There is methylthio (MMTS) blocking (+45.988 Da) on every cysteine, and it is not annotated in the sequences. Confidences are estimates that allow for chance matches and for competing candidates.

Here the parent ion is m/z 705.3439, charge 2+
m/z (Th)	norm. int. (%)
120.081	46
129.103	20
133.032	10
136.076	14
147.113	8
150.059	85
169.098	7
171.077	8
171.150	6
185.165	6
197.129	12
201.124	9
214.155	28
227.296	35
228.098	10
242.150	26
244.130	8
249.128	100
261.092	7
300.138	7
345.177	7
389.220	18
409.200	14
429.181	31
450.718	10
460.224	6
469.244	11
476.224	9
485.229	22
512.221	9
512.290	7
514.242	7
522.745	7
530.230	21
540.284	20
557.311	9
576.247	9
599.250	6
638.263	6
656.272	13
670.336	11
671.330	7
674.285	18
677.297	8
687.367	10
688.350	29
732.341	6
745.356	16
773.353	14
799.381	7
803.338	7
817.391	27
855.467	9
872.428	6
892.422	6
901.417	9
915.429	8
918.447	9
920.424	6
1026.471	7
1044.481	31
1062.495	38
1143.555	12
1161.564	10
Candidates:
#1 QIFPAMETSGVVM, 99%
PTMs: none
Calculated monoisotopic mass: 1408.6731 Da
Precursor error: +0.1 ppm
Matched intensity: 62%
Bond coverage: 9 of 12
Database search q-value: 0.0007
Observed mass: 1408.673 Da
Cleavage: one end was not made by the enzyme
Stretches of unproven order: Q1-I2, P4-A5, S9-G10
Peaks accounted for: 120.081 (imm F) | 150.059 (y1) | 169.098 (internal PA) | 214.155 (a2) | 242.150 (b2) | 244.130 (internal SGV) | 249.128 (y2) | 261.092 (internal ME) | 300.138 (internal PAM) | 345.177 (internal TSGV) | 389.220 (b3) | 429.181 (internal PAME) | 469.244 (b4-NH3) | 530.230 (internal PAMET) | 540.284 (b5-NH3) | 557.311 (b5) | 670.336 (b6-H2O) | 671.330 (b6-NH3) | 688.350 (b6) | 799.381 (b7-H2O) | 817.391 (b7) | 901.417 (b8-NH3) | 918.447 (b8) | 1044.481 (b10-H2O) | 1062.495 (b10) | 1143.555 (b11-H2O) | 1161.564 (b11)

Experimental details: Species of origin: Arabidopsis thaliana. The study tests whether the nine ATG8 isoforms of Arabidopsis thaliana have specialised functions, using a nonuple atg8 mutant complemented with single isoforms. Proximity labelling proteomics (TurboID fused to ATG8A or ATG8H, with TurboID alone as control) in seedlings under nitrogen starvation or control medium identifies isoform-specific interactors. Sample conditions: strain: Col-0; material: seedlings, 7-day-old; extract: streptavidin pull-down of biotinylated proteins, on-bead trypsin digest. The peptides come from proteins digested with trypsin. Spectra were acquired by HCD fragmentation; the instrument was Orbitrap Exploris 480.